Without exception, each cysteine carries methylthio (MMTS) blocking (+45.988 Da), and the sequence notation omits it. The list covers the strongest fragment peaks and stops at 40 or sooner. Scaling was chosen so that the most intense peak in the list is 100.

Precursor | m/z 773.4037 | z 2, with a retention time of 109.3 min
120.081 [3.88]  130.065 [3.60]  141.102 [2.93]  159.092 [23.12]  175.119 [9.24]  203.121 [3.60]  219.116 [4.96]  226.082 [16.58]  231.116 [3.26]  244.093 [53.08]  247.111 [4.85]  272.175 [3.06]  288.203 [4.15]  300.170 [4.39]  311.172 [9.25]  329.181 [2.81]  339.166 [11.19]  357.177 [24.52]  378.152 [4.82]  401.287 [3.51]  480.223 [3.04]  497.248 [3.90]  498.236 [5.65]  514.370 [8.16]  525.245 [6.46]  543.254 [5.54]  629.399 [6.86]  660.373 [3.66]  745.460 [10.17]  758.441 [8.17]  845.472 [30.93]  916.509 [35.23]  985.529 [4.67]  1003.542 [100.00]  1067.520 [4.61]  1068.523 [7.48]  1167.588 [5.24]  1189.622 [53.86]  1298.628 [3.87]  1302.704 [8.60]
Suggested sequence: ENLWSASEDLLLR, probability 99%
PTMs: none; Elemental formula: C68H108N18O23; Calculated mass: 1544.7835 Da; Matched intensity: 83%; Bonds covered: 11 of 12; Source protein: IQ motif containing GTPase activating protein 2 (Iqgap2, A0A8I6AM38); Protein positions: 654-666; Residues whose order the peaks leave open: E1-N2
Ions assigned: imm(W) (159.09) | y1+ (175.12) | b2-H2O+ (226.08) | b2+ (244.09) | int LW-CO (272.18) | y2+ (288.20) | int LW (300.17) | a3+ (329.18) | b3-H2O+ (339.17) | b3+ (357.18) | y3+ (401.29) | y4+ (514.37) | b4-H2O+ (525.25) | b4+ (543.25) | y5+ (629.40) | y6+ (758.44) | y7+ (845.47) | y8+ (916.51) | y9-H2O+ (985.53) | y9+ (1003.54) | y10+ (1189.62) | y11+ (1302.70)

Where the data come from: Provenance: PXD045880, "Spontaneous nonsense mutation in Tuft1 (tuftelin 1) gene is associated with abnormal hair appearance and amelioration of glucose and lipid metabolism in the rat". The sample material stems from Rattus norvegicus. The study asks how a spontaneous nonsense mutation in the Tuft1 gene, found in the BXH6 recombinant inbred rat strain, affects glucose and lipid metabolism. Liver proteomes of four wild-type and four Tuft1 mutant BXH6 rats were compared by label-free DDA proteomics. Experimental condition: strain: BXH6 recombinant inbred; material: liver; genotype: Tuft1 nonsense mutant. The proteins had been digested by trypsin. Acquisition: HCD on Orbitrap Exploris 480.